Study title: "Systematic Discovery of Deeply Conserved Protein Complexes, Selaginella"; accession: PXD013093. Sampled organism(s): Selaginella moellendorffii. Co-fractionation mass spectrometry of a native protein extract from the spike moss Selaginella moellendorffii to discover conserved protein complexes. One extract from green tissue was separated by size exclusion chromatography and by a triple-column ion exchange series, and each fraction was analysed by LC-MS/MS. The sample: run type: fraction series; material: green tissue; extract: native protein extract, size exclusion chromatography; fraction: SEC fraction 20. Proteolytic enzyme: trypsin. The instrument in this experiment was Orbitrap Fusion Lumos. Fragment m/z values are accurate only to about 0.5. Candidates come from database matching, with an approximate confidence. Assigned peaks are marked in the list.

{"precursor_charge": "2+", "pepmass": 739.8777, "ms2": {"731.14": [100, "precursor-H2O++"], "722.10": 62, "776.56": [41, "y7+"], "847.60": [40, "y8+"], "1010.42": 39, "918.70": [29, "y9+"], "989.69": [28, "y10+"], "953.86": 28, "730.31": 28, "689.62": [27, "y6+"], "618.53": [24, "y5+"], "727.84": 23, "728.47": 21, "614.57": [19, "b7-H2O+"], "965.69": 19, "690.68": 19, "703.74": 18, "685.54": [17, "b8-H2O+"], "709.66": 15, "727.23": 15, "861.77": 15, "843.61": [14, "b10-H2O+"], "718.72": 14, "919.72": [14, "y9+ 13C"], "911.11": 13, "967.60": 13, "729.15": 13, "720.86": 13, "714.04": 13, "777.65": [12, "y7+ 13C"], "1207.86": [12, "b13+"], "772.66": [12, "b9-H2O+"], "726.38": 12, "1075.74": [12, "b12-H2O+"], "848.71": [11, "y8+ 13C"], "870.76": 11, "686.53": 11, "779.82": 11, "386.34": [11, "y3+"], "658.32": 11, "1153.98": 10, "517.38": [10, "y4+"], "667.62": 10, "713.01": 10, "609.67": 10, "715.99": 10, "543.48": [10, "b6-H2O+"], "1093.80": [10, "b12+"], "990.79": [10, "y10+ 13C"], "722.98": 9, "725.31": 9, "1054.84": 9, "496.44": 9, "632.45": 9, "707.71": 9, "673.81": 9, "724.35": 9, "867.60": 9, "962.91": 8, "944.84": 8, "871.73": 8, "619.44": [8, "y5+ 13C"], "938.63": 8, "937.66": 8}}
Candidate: FLGTAAAASATMNPR
Probability correct: 99%
Modifications: none
Chemical formula: C63H103N19O20S
Calculated mass: 1477.7347 Da
Matched intensity: 43%
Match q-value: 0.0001
Neutral mass: 1477.741 Da
Residues whose order the peaks leave open: F1-A5, P14-R15